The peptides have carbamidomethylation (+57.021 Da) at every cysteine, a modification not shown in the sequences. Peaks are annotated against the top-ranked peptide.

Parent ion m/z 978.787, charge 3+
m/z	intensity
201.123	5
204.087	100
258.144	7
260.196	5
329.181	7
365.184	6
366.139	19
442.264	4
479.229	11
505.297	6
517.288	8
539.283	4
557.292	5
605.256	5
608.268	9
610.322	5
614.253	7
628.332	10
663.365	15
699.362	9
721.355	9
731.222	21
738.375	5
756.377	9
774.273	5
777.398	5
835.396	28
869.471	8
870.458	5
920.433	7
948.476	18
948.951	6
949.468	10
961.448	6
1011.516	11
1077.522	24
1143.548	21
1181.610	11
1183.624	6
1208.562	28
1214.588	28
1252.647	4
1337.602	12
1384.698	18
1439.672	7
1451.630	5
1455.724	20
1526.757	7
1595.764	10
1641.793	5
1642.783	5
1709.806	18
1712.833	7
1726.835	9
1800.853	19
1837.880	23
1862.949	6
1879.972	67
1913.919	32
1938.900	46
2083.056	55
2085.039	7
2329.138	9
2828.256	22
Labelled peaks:
y2 +LK: 260.196
y5 +SGT: 505.297
y7 +GT: 663.365
y8 +N: 777.398
y10 +AY: 1011.516
y12 +GL: 1181.610
y13 +A: 1252.647
b2 +LS: 201.123
b3 +G: 258.144
b5 +LA: 442.264
b6 +D: 557.292
b7 +A: 628.332
b8 +A: 699.362
b9 +G: 756.377
b10 +L: 869.471
b6-H2O: 539.283
b7-H2O: 610.322
b9-H2O: 738.375
oxonium HexNAc: 204.087
oxonium HexHexNAc: 366.139
Y0: 1879.972
Y1: 2083.056
internal-SGLA: 329.181
Ranking:
- LSGLADAAGLAYN[Glycan:HexNAc2Hex4]GTSGTLK: 90%
Calculated monoisotopic mass: 2933.3387 Da | Backbone bonds with an ion: 12 of 19 | Observed mass: 2933.339 Da

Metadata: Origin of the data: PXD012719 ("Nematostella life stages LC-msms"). Source organism: Nematostella vectensis. Protease for the digest: trypsin. Data were collected on Q Exactive. Fragment m/z values are singly charged equivalents where a charge could be assigned, and as recorded otherwise.